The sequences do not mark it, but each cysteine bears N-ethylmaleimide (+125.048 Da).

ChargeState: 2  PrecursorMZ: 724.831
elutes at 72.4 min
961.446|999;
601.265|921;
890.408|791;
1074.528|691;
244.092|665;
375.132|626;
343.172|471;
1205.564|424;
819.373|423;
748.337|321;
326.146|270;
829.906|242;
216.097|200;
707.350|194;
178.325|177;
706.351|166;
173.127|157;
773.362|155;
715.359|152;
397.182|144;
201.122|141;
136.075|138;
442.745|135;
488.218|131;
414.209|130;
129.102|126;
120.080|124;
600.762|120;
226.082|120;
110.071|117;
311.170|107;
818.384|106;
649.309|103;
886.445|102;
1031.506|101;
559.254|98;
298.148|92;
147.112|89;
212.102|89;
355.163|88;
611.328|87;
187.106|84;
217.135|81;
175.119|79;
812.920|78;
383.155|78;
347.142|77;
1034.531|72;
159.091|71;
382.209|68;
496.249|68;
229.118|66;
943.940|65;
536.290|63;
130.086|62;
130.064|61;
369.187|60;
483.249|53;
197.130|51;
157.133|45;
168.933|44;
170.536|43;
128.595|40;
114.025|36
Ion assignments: 147.112 (y1+ +K), 601.265 (y4+ +PEC), 748.337 (y5+ +F), 819.373 (y6+ +A), 890.408 (y7+ +A), 961.446 (y8+ +A), 1074.528 (y9+ +L), 1205.564 (y10+ +M), 244.092 (b2+ +NE), 375.132 (b3+ +M), 488.218 (b4+ +L), 559.254 (b5+ +A), 129.102 (y1-H2O+), 130.086 (y1-NH3+), 226.082 (b2-H2O+), 216.097 (a2+), 347.142 (a3+), 120.080 (Imm-F)
Possible sequences: {"NEMLAAAFPECK": 0.99}
Calculated monoisotopic mass: 1447.6476 Da | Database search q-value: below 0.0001 | Termini: one end was not made by the enzyme

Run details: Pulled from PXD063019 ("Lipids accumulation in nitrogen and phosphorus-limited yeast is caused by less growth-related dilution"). The study's record names Yarrowia lipolytica and Rhodotorula toruloides. The proteins had been digested by trypsin. Fragment ions were generated by HCD.